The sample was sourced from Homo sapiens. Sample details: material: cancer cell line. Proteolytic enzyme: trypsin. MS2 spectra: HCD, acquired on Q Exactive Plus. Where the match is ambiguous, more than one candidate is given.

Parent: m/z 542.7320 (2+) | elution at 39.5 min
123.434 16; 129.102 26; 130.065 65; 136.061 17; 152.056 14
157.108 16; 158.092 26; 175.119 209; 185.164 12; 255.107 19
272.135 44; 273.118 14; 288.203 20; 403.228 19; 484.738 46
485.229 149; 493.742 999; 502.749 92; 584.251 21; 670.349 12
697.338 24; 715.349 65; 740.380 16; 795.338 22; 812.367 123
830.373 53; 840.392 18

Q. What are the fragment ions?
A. y1 175.119 | y3 403.228 | b2 272.135 | y1-H2O 157.108 | y1-NH3 158.092 | y2-NH3 273.118 | y6-H3PO4 715.349 | y7-H3PO4 830.373 | b2-NH3 255.107 | b5-H3PO4 584.251 | b6-H3PO4 697.338 | b7-H3PO4 812.367 | p-H3PO4 2+ 493.742

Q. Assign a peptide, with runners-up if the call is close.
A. RDGWS(ph)LDR (99%)

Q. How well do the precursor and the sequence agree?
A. Error -0.4 ppm vs. calculated m/z 542.7322.

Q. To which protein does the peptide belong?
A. RNA-binding protein 15 (RBM15, Q96T37), residues 618 to 625.

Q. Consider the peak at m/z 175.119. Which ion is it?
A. The identity of the m/z 175.119 peak is y1: the last residue (R), charge 1+.